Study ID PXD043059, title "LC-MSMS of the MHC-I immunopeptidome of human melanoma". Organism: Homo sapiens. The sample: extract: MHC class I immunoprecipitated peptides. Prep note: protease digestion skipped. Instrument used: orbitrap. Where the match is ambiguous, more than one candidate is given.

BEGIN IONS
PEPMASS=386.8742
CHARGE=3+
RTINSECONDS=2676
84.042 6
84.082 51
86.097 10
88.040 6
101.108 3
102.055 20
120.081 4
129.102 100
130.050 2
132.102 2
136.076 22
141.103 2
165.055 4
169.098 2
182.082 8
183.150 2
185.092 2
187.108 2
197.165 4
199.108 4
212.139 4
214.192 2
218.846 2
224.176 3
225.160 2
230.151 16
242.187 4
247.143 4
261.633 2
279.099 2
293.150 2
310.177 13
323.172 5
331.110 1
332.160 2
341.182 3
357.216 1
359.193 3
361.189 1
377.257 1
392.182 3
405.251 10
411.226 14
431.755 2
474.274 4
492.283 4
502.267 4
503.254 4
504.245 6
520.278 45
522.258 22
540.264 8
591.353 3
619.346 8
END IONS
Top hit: KLYDVETKY
Chance of being right: 99%
Modifications: none
Elemental formula: C54H83N11O17
Monoisotopic mass: 1157.5968 Da
Matched intensity: 65%
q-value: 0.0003
Protein's organism: Homo sapiens
Observed mass: 1157.601 Da
Stretches of unproven order: K1-L2
Identified fragments:
182.08 y1
310.18 y2
411.23 y3
540.26 y4
242.19 b2
405.25 b3
520.28 b4
619.35 b5
293.15 y2-NH3
522.26 y4-H2O
261.63 y4-H2O^2+
224.18 b2-H2O
225.16 b2-NH3
502.27 b4-H2O
503.25 b4-NH3
101.11 a1
214.19 a2
377.26 a3
492.28 a4
591.35 a5
212.14 int TK-H2O
230.15 int TK
279.10 int YD
341.18 int ETK-H2O
359.19 int ETK
392.18 int LYD
84.08 immonium K-NH3
86.10 immonium L/I
88.04 immonium D
102.06 immonium E
136.08 immonium Y